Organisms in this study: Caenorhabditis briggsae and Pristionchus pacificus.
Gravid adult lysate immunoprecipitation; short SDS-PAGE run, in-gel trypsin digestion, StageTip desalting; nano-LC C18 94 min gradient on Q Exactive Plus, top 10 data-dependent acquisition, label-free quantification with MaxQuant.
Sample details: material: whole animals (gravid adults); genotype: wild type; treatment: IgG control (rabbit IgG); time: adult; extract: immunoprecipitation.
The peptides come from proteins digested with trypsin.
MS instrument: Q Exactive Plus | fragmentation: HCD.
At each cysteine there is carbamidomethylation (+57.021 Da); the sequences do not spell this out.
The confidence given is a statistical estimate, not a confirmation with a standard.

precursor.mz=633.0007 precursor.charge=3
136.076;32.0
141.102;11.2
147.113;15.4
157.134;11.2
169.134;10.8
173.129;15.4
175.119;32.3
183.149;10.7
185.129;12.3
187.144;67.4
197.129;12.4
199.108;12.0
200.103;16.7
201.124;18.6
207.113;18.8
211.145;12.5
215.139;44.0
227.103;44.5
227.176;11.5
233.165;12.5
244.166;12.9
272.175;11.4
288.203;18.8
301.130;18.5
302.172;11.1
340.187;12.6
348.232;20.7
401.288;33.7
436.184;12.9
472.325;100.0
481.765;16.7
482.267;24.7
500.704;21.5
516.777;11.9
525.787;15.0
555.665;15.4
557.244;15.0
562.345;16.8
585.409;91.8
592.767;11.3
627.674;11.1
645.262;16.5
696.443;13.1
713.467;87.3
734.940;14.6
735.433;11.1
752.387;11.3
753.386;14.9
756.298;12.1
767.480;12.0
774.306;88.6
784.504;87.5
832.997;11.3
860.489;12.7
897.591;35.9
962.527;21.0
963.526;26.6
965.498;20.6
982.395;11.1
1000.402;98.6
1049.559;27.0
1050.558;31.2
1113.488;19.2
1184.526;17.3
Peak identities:
| m/z | ion |
|---|---|
| 175.119 | y1 |
| 288.203 | y2 |
| 401.288 | y3 |
| 472.325 | y4 |
| 585.409 | y5 |
| 713.467 | y6 |
| 784.504 | y7 |
| 897.591 | y8 |
| 562.345 | y10++ |
| 301.130 | b2 |
| 645.262 | b5 |
| 774.306 | b6 |
| 436.184 | b7++ |
| 1000.402 | b8 |
| 500.704 | b8++ |
| 1113.488 | b9 |
| 557.244 | b9++ |
| 1184.526 | b10 |
| 592.767 | b10++ |
| 696.443 | y6-NH3 |
| 767.480 | y7-NH3 |
| 756.298 | b6-H2O |
| 982.395 | b8-H2O |
| 157.134 | int. LA-CO |
| 185.129 | int. LA |
| 199.108 | int. EP-CO |
| 200.103 | int. AQ |
| 227.103 | int. EP |
| 227.176 | int. LI |
| 340.187 | int. PEL |
| 136.076 | imm Y |
Plausible peptides:
- YHTENEPELAQLALIR (confidence 99%)
Modified residues: none | Elemental formula: C84H133N23O27 | Calculated mass: 1895.9741 Da | Backbone bonds with an ion: 12 of 15 | Species: Pristionchus pacificus | Order not fixed by the main ion series: Y1-H2, T3-N5